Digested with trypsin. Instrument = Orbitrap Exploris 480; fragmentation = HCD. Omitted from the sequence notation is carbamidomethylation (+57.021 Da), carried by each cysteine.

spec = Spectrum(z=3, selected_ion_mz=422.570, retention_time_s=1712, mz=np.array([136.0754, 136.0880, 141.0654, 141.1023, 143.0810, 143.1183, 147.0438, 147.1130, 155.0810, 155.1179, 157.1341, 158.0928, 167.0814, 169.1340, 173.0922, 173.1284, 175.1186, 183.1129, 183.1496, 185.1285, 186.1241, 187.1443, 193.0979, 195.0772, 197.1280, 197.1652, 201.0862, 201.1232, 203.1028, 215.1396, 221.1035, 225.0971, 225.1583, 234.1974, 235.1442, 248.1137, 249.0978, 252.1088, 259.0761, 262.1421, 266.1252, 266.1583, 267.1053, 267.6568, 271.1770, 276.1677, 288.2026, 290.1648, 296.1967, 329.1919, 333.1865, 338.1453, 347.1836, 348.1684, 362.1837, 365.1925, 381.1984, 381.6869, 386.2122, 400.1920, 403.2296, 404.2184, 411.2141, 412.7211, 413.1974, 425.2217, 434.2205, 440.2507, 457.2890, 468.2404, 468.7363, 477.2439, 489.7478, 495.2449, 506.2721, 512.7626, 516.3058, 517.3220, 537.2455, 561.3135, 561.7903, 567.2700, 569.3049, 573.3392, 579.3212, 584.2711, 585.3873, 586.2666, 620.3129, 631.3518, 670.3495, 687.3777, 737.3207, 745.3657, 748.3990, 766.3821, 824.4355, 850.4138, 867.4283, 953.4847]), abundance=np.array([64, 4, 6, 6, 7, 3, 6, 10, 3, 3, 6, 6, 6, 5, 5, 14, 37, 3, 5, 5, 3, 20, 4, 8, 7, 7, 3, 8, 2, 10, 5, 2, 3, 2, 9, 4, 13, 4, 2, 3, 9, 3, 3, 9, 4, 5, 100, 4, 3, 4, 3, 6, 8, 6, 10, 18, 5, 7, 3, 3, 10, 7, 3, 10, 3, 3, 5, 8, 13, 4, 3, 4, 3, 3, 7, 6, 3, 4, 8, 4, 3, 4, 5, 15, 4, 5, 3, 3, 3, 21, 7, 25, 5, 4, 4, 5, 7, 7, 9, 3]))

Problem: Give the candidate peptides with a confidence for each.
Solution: KLAEHNGIDIR
Assignment confidence: 99%
Other candidates: -

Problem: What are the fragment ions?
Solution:
- y1, 175.1186
- y2, 288.2026
- y3, 403.2296
- y4, 516.3058
- y5, 573.3392
- y6, 687.3777
- y7, 824.4355
- y7^2+, 412.7211
- y8, 953.4847
- y8^2+, 477.2439
- y9^2+, 512.7626
- y10^2+, 569.3049
- b5, 579.3212
- b5^2+, 290.1648
- b6^2+, 347.1836
- b9^2+, 489.7478
- y1-NH3, 158.0928
- y2-NH3, 271.1770
- y6-NH3, 670.3495
- y8-H2O^2+, 468.2404
- y8-NH3^2+, 468.7363
- b2-NH3, 225.1583
- b3-NH3, 296.1967
- b5-H2O, 561.3135
- AEH internal, 338.1453

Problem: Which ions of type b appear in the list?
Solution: b5, b6 and b9.

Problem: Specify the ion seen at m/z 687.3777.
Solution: m/z 687.3777 corresponds to y6, i.e. the last 6 residues (NGIDIR), charge 1+.